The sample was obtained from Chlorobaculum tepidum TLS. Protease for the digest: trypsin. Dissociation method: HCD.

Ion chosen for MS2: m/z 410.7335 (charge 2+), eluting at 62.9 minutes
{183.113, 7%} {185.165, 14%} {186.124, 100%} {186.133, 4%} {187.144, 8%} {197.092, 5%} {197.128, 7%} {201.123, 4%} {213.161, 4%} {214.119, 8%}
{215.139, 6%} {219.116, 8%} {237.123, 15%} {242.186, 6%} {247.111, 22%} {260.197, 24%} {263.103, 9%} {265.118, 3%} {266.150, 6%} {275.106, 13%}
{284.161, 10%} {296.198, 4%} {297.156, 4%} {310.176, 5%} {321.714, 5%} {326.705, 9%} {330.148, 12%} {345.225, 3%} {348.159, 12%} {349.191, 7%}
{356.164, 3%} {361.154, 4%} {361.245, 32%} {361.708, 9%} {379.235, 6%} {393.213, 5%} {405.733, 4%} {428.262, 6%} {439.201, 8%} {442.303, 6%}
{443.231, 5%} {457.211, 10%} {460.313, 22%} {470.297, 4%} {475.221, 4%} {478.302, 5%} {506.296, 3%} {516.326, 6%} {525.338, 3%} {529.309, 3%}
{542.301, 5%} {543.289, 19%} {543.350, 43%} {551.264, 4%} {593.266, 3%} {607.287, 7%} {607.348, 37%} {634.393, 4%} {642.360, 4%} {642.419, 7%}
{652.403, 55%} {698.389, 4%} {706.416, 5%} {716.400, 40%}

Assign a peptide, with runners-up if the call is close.
NVM(ox)VTLK
Posterior probability: 0.99

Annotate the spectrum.
  186.124 a2+
  197.092 b2-NH3+
  214.119 b2+
  242.186 y2-H2O+
  260.197 y2+
  297.156 b3-CH4SO+
  330.148 M(ox)VT-H2O internal
  348.159 M(ox)VT internal
  361.154 b3+
  361.245 y3+
  442.303 y4-H2O+
  460.313 y4+
  543.350 y5-CH4SO+
  607.348 y5+
  642.419 y6-CH4SO+
  706.416 y6+

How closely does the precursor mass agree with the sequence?
theoretical_mz=410.7335; error=0.0 ppm.

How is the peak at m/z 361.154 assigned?
Ion b3+ is the peak at m/z 361.154: the first 3 residues (NVM), charge 1+.